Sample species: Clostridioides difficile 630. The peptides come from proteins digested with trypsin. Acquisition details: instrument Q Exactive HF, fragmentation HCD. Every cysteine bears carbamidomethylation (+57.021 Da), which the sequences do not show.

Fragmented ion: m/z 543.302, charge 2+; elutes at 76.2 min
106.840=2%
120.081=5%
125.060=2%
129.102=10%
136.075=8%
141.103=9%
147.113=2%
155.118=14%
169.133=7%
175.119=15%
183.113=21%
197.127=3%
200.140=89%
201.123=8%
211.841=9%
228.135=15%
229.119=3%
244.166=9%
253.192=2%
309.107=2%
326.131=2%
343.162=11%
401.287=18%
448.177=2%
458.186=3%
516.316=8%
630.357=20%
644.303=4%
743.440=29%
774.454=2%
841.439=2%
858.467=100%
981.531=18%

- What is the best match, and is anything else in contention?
  * NIDINDLIR: confident, 99%

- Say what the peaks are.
  y1+ at 175.119 | a2+ at 200.140 | internal ID-CO at 201.123 | b2+ at 228.135 | internal ID at 229.119 | b3-NH3+ at 326.131 | b3+ at 343.162 | y3+ at 401.287 | internal DIND at 458.186 | y4+ at 516.316 | y5+ at 630.357 | y6+ at 743.440 | y7-NH3+ at 841.439 | y7+ at 858.467

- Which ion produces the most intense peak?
  Peak at m/z 858.467, assigned y7+: the last 7 residues (DINDLIR), charge 1+.

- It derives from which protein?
  DNA-directed DNA polymerase (dnaX, Q18C99), residues 320 to 328.